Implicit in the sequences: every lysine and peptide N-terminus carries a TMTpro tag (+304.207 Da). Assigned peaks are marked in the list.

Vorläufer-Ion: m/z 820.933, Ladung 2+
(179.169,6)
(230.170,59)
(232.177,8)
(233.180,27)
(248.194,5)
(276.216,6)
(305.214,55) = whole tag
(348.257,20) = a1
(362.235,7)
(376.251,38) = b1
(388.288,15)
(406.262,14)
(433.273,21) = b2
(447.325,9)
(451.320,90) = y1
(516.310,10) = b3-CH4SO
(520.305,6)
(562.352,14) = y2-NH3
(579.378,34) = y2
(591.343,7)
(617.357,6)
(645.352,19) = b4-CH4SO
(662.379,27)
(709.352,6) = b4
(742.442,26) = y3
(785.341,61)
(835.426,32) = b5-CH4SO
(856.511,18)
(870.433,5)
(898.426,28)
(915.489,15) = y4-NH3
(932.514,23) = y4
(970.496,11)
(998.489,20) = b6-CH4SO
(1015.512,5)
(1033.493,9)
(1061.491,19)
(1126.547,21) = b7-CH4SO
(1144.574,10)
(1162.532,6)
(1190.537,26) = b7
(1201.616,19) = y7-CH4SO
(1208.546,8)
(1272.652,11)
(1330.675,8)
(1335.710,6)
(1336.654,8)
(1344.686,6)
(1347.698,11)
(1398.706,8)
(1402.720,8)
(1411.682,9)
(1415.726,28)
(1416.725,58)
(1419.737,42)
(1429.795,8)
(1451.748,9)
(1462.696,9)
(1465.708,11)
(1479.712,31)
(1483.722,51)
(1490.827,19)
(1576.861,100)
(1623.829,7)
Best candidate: AGM[Oxidation]EW[Trp->Kynurenin]YQK
Confidence: 0.90
Mods: oxidation on M3 and oxidation to kynurenine on W5
Molecular formula: C61[13C]14H115N13[15N]4O21S
Theoretical neutral mass: 1639.8525 Da
Bonds covered: 6 of 7
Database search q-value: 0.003
Protein's organism: Mus musculus

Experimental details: Material from Mus musculus was analysed. Sample conditions: strain: C57BL/6J; genotype: wild type; mixed in run: ages 6, 15, 24 and 30 months. The peptides result from digestion with trypsin. Acquisition instrument: Orbitrap Fusion Lumos.